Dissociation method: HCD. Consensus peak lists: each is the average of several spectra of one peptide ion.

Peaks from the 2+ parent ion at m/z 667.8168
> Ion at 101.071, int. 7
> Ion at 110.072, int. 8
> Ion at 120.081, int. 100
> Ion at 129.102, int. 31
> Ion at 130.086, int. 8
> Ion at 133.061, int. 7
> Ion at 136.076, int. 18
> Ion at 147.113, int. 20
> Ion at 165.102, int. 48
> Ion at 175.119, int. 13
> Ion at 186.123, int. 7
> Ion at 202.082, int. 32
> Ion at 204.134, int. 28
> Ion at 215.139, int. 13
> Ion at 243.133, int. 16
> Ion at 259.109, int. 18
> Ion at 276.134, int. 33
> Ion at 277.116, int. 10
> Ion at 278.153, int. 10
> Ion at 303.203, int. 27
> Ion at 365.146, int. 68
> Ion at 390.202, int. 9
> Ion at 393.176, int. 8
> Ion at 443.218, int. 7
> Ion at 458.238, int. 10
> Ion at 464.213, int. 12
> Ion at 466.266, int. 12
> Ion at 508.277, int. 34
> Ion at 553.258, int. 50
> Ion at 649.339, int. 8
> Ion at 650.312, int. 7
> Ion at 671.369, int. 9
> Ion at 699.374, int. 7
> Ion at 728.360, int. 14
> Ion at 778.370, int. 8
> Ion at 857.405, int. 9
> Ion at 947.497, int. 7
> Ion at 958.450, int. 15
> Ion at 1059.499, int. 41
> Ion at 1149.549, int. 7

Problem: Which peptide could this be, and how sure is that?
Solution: FQTTEY(+57.02)PTYK
P(correct): 0.99

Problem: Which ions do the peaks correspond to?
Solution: 120.081 [imm F] | 1059.499 [y8] | 508.277 [y4] | 276.134 [b2] | 129.102 [y1-H2O] | 147.113 [y1] | 136.076 [imm Y] | 259.109 [b2-NH3] | 958.450 [y7] | 728.360 [y5] | 857.405 [y6] | 130.086 [y1-NH3] | 101.071 [imm Q]

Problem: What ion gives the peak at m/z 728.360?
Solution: That peak, m/z 728.360, is y5: the last 5 residues (YPTYK), charge 1+.

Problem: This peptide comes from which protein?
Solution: Outer membrane protein X (ompX, P0A917), residues 113 to 122.

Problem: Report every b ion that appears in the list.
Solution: b2.